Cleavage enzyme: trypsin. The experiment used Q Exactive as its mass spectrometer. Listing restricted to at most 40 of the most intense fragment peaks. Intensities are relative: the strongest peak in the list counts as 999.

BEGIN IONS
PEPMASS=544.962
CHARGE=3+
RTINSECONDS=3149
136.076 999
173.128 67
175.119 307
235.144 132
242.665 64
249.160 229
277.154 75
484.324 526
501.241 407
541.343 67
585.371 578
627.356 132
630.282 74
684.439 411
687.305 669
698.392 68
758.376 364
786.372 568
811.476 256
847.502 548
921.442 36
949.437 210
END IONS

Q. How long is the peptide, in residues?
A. 15 residues in total.

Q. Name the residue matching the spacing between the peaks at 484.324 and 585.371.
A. The gap comes to 101.047. The residue that fits is threonine (T), residue mass 101.048.

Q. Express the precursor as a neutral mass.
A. 1631.864 Da [(m/z − 1.00728) × 3].

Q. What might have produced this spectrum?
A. RASADEGVYVTPLVR
P(correct): 0.99

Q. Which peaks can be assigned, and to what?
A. [(136.076, "Y immonium"), (175.119, "y1"), (242.665, "y4²⁺"), (484.324, "y4"), (501.241, "b5"), (585.371, "y5"), (630.282, "b6"), (684.439, "y6"), (687.305, "b7"), (758.376, "a8"), (786.372, "b8"), (847.502, "y7"), (921.442, "a9"), (949.437, "b9")]

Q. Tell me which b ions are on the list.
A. b5, b6, b7, b8 and b9.

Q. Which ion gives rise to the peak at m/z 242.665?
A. m/z 242.665 is identified as y4²⁺, representing the last 4 residues (PLVR), charge 2+.